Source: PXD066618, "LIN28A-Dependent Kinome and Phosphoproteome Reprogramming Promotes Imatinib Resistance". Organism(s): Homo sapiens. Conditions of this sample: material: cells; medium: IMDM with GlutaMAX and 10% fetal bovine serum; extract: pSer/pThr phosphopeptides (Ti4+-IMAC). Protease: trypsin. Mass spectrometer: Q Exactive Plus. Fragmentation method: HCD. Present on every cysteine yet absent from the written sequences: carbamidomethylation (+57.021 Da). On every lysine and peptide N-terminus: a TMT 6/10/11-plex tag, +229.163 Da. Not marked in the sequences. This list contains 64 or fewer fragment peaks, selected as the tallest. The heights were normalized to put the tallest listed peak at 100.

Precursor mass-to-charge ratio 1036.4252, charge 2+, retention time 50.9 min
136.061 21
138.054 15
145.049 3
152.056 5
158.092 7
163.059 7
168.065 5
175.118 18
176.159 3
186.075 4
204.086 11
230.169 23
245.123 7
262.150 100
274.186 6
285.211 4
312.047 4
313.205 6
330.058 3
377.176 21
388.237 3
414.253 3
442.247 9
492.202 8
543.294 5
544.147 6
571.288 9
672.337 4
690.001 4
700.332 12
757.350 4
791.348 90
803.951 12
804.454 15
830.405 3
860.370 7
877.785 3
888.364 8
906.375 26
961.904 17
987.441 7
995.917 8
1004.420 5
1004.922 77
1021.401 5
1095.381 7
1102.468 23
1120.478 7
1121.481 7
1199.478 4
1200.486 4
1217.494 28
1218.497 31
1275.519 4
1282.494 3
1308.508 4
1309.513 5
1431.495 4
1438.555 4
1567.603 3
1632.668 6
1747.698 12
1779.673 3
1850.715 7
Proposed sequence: M(+15.99)EEEGTEDN(+0.98)GLEDDSR (confidence 99%)
Modified residues: oxidation on M1 and deamidation on N9
Monoisotopic mass: 2070.8374 Da
Share of listed intensity explained: 57%
Cleavages seen: 8 of 15
Organism: Homo sapiens
Measured neutral mass: 2070.836 Da
Annotation:
175.118,y1
262.150,y2
377.176,y3
492.202,y4
791.348,y7
906.375,y8
1021.401,y9
1308.508,y12
158.092,y1-NH3
245.123,y2-NH3
888.364,y8-H2O
442.247,b2-CH4SO
571.288,b3-CH4SO
700.332,b4-CH4SO
757.350,b5-CH4SO
987.441,b7-CH4SO
1102.468,b8-CH4SO
1217.494,b9-CH4SO
1004.420,parent-CH4SO^2
230.169,whole tag
1218.497,b9-CH4SO iso1
1309.513,y12 iso1